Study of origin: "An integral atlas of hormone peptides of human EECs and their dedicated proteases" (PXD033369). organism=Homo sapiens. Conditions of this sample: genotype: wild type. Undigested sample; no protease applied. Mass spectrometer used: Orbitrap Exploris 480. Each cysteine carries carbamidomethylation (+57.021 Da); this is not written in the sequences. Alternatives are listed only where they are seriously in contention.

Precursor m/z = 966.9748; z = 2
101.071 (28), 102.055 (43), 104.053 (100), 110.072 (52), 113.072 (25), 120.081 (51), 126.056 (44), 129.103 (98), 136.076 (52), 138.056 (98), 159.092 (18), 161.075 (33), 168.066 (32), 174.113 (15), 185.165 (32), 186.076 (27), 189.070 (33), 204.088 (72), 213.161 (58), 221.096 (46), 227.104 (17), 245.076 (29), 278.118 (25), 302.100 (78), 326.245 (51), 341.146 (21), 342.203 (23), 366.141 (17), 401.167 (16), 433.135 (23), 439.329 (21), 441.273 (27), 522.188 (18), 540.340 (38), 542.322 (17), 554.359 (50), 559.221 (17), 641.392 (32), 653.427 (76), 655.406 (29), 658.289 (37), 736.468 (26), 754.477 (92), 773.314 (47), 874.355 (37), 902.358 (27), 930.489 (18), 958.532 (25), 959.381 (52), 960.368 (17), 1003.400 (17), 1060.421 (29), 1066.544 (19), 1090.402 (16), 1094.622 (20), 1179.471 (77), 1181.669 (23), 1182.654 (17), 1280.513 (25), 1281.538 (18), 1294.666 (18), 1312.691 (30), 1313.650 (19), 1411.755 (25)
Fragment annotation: 101.071 is imm Q, 102.055 is imm E, 104.053 is imm M, 185.165 is a2, 213.161 is b2, 221.096 is y2, 278.118 is y3, 302.100 is internal-DEG, 326.245 is b3, 341.146 is internal-PDQ, 342.203 is internal-LLD, 401.167 is internal-VDEG, 439.329 is b4, 441.273 is internal-VLLD, 522.188 is y5, 554.359 is b5, 559.221 is internal-PDQSM, 653.427 is b6, 658.289 is internal-PDQSMV, 736.468 is b7-H2O, 754.477 is b7, 1094.622 is b10, 1179.471 is y11, 1280.513 is y12, 1294.666 is b12-H2O, 1312.691 is b12, 1411.755 is b13
Matches:
1) LVLLDVTPDQSMVDEGMA 99%
Modified residues: none | Formula: C82H137N19O30S2 | Mass error: +6.7 ppm | Intensity explained: 47% | Bond coverage: 11 of 17 | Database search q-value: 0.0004 | Protein: Isoleucine--tRNA ligase, cytoplasmic (IARS1, P41252) | Residues: 970-987 | Neutral mass: 1931.935 Da | Order taken from the database: L1-V2, P8-Q10, S11-M12, D14-E15, M17-A18